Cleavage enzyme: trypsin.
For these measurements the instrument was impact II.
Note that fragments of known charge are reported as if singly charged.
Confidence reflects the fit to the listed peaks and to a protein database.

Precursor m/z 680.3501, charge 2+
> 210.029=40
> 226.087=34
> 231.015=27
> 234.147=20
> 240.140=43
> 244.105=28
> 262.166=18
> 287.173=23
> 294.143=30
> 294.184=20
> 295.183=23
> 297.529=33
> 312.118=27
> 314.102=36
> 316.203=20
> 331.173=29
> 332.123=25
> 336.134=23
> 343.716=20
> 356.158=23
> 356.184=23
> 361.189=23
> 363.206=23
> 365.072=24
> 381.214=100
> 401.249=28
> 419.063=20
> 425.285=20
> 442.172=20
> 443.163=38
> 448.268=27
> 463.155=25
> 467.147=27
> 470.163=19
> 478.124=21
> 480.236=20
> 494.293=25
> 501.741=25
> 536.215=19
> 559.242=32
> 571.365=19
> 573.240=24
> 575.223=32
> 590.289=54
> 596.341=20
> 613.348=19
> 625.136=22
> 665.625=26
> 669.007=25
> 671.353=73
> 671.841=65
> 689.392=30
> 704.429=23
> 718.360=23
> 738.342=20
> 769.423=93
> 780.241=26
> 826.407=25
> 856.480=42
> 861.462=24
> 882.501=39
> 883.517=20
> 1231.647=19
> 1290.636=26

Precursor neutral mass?
1358.686 Da, from (m/z − 1.00728) × 2.

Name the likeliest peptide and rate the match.
QDSFLQFLSFK
Est. probability: 99%
Lower-ranked matches: none

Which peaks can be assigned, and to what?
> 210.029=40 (none)
> 226.087=34 (none)
> 231.015=27 (none)
> 234.147=20 (none)
> 240.140=43 (none)
> 244.105=28 (none)
> 262.166=18 (none)
> 287.173=23 (none)
> 294.143=30 (none)
> 294.184=20 (y2)
> 295.183=23 (none)
> 297.529=33 (none)
> 312.118=27 (none)
> 314.102=36 (b3-NH3)
> 316.203=20 (none)
> 331.173=29 (none)
> 332.123=25 (none)
> 336.134=23 (none)
> 343.716=20 (none)
> 356.158=23 (none)
> 356.184=23 (none)
> 361.189=23 (none)
> 363.206=23 (y3-H2O)
> 365.072=24 (none)
> 381.214=100 (y3)
> 401.249=28 (none)
> 419.063=20 (none)
> 425.285=20 (none)
> 442.172=20 (none)
> 443.163=38 (none)
> 448.268=27 (none)
> 463.155=25 (none)
> 467.147=27 (none)
> 470.163=19 (none)
> 478.124=21 (none)
> 480.236=20 (none)
> 494.293=25 (y4)
> 501.741=25 (none)
> 536.215=19 (none)
> 559.242=32 (none)
> 571.365=19 (none)
> 573.240=24 (none)
> 575.223=32 (none)
> 590.289=54 (none)
> 596.341=20 (none)
> 613.348=19 (none)
> 625.136=22 (none)
> 665.625=26 (none)
> 669.007=25 (none)
> 671.353=73 (p-H2O^2+)
> 671.841=65 (p-NH3^2+)
> 689.392=30 (none)
> 704.429=23 (none)
> 718.360=23 (none)
> 738.342=20 (none)
> 769.423=93 (y6)
> 780.241=26 (none)
> 826.407=25 (none)
> 856.480=42 (none)
> 861.462=24 (none)
> 882.501=39 (y7)
> 883.517=20 (none)
> 1231.647=19 (y10)
> 1290.636=26 (none)

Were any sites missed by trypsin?
The peptide contains none.

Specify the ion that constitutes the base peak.
The ion y3 gives the peak at m/z 381.214; it corresponds to the last 3 residues (SFK), charge 1+.

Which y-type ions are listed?
y2, y3, y4, y6, y7 and y10.

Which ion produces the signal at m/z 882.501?
m/z: 882.501 | Ion: y7 | Description: the last 7 residues (LQFLSFK), charge 1+